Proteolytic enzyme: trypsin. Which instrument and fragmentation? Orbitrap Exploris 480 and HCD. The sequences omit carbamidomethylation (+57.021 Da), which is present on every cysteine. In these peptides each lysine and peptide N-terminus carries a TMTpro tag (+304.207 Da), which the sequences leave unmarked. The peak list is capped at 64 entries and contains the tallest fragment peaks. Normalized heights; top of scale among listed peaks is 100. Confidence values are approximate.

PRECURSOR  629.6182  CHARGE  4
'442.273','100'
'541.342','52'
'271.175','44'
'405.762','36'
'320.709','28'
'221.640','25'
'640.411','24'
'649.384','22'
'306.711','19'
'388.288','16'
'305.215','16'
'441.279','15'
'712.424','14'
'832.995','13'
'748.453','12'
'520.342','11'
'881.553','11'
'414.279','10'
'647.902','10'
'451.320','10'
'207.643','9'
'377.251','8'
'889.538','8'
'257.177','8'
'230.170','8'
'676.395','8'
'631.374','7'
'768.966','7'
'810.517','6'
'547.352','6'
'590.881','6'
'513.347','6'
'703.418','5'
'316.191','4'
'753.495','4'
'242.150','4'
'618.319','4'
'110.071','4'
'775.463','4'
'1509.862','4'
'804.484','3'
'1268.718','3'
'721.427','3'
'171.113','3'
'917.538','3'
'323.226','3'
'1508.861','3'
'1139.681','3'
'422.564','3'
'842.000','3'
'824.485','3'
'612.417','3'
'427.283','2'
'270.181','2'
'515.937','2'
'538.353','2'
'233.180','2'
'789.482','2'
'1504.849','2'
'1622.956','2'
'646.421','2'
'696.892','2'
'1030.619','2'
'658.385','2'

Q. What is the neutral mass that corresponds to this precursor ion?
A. 2514.444 Da [(m/z − 1.00728) × 4].

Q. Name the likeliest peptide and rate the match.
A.
#1 HVVLGAIENKVES(+79.97)K, high

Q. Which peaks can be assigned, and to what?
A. 451.320 [y1 +K], 618.319 [y2 +S(+79.97)], 696.892 [y6^2], 442.273 [b1 +H], 221.640 [b1^2], 541.342 [b2 +V], 271.175 [b2^2], 640.411 [b3 +V], 320.709 [b3^2], 753.495 [b4 +L], 377.251 [b4^2], 810.517 [b5 +G], 405.762 [b5^2], 881.553 [b6 +A], 441.279 [b6^2], 520.342 [y2-H3PO4], 649.384 [y3-H3PO4], 748.453 [y4-H3PO4], 590.881 [y5-H3PO4^2], 647.902 [y6-H3PO4^2], 712.424 [y7-H3PO4^2], 768.966 [y8-H3PO4^2], 804.484 [y9-H3PO4^2], 832.995 [y10-H3PO4^2], 889.538 [y11-H3PO4^2], 414.279 [a1], 513.347 [a2], 612.417 [a3], 171.113 [int(LG)], 242.150 [int(LGA)], 270.181 [int(VLG)], 547.352 [int(NK)], 646.421 [int(NKV)], 658.385 [int(ENK-H2O)], 676.395 [int(ENK)], 775.463 [int(ENKV)], 789.482 [int(IENK)], 110.071 [immonium H], 305.215 [whole tag]

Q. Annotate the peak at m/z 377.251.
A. It is b4^2 at m/z 377.251: the first 4 residues (HVVL), charge 2+.

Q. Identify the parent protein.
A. N-alpha-acetyltransferase 10 (NAA10, P41227), residues 170 to 183.